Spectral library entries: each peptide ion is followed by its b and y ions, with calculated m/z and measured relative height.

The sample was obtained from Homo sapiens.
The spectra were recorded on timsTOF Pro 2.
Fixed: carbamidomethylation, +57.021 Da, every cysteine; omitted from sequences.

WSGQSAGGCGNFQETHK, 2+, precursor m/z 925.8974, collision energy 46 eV
274.119	1000 (b2)
284.172	464 (y2)
459.199	725 (b4)
514.262	507 (y4)
546.231	768 (b5)
642.321	565 (y5)
674.289	471 (b7)
731.311	449 (b8)
789.389	551 (y6)
891.341	558 (b9)
903.432	630 (y7)
960.453	681 (y8)
1120.484	493 (y9)
1234.527	464 (y11)
1305.564	790 (y12)
1577.676	203 (y15)

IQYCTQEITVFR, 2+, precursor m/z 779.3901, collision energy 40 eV
242.150	669 (b2)
405.213	1000 (b3)
421.256	143 (y3)
522.303	790 (y4)
635.388	654 (y5)
764.430	504 (y6)
892.489	466 (y7)
993.536	812 (y8)
1036.477	767 (b8)
1153.567	489 (y9)
1316.630	646 (y10)

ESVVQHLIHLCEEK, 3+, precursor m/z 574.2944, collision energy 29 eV
276.155	652 (y2)
408.189	969 (y6 2+)
521.273	379 (y8 2+)
565.229	391 (y4)
589.803	957 (y9 2+)
653.832	385 (y10 2+)
678.313	484 (y5)
680.336	342 (b6)
703.366	776 (y11 2+)
796.417	652 (y13 2+)
815.372	1000 (y6)
928.456	379 (y7)
1041.540	286 (y8)
1178.599	242 (y9)

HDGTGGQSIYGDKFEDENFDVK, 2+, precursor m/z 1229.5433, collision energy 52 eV
525.205	917 (b6)
622.320	649 (y5)
653.264	608 (b7)
1073.465	814 (b11)
1142.500	103 (y9)
1188.492	278 (b12)
1270.595	928 (y10)
1316.587	1000 (b13)
1592.698	680 (b15)

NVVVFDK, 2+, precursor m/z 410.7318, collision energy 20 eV
214.119	319 (b2)
262.140	614 (y2)
409.208	626 (y3)
508.277	583 (y4)
607.345	1000 (y5)
706.413	374 (y6)

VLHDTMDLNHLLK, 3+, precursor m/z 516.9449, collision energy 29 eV
312.695	833 (y5 2+)
369.237	692 (y6 2+)
373.281	389 (y3)
406.684	822 (b7 2+)
465.246	557 (b4)
510.340	632 (y4)
566.293	1000 (b5)
624.383	454 (y5)
668.838	362 (y11 2+)
737.467	184 (y6)
812.361	308 (b7)
852.494	135 (y7)
1039.488	595 (b9)
1084.582	627 (y9)

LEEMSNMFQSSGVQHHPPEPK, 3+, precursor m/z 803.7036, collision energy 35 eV
372.177	569 (b3)
470.261	419 (y4)
503.217	819 (b4)
567.314	525 (y5)
590.249	294 (b5)
704.292	288 (b6)
704.373	356 (y6)
787.889	638 (y14 2+)
835.332	456 (b7)
841.432	775 (y7)
853.369	56 (b15 2+)
853.409	431 (y15 2+)
910.431	469 (y16 2+)
921.898	950 (b16 2+)
953.947	1000 (y17 2+)
1019.467	244 (y18 2+)
1068.558	625 (y9)
1083.988	562 (y19 2+)
1110.459	288 (b9)
1148.510	669 (y20 2+)

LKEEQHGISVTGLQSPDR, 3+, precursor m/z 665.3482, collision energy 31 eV
411.709	959 (b7 2+)
437.225	769 (y8 2+)
474.231	769 (y4)
486.759	714 (y9 2+)
530.275	844 (y10 2+)
602.289	775 (y5)
611.825	796 (b11 2+)
628.330	313 (b5)
772.395	1000 (y7)
873.442	599 (y8)
876.929	463 (y16 2+)
940.977	694 (y17 2+)
1022.527	531 (b9)
1059.543	687 (y10)
1121.595	320 (b10)

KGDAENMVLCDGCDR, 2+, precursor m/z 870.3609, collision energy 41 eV
501.230	803 (b5)
507.198	897 (y4)
615.273	983 (b6)
622.225	479 (y5)
782.256	444 (y6)
845.382	1000 (b8)
895.340	607 (y7)
994.408	556 (y8)
1239.491	325 (y10)

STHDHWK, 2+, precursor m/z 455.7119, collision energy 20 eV
326.146	820 (b3)
333.192	1000 (y2)
441.173	455 (b4)
578.232	174 (b5)
585.278	683 (y4)
722.337	791 (y5)

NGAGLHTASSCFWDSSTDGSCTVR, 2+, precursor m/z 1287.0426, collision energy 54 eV
375.235	1000 (y3)
550.273	899 (b6)
651.321	798 (b7)
679.319	734 (y6)
1069.458	771 (y10)

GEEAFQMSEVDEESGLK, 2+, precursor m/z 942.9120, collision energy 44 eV
387.151	363 (b4)
404.250	395 (y4)
534.219	1000 (b5)
662.336	343 (y6)
777.362	371 (y7)
793.319	187 (b7)
1005.474	697 (y9)
1092.505	371 (y10)
1223.546	279 (y11)
1351.605	363 (y12)
1498.673	139 (y13)

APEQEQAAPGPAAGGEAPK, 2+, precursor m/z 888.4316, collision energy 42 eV
244.166	70 (y2)
298.140	41 (b3)
315.203	48 (y3)
426.198	169 (b4)
444.245	39 (y4)
501.267	41 (y5)
555.241	224 (b5)
558.288	241 (y6)
629.325	110 (y7)
683.299	292 (b6)
700.362	46 (y8)
754.337	409 (b7)
797.415	106 (y9)
825.374	668 (b8)
854.437	149 (y10)
922.427	32 (b9)
951.489	1000 (y11)
979.448	61 (b10)
1022.527	215 (y12)
1076.501	17 (b11)
1093.564	135 (y13)
1147.538	43 (b12)
1218.575	60 (b13)
1221.622	109 (y14)
1275.596	24 (b14)
1332.618	26 (b15)
1350.665	30 (y15)
1461.661	16 (b16)
1478.723	26 (y16)
1532.698	9 (b17)
1607.766	31 (y17)

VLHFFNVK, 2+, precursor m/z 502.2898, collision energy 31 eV
350.219	294 (b3)
360.224	75 (y3)
497.287	153 (b4)
507.293	323 (y4)
644.355	287 (b5)
654.361	1000 (y5)
758.398	185 (b6)
791.420	385 (y6)
857.467	394 (b7)
904.504	212 (y7)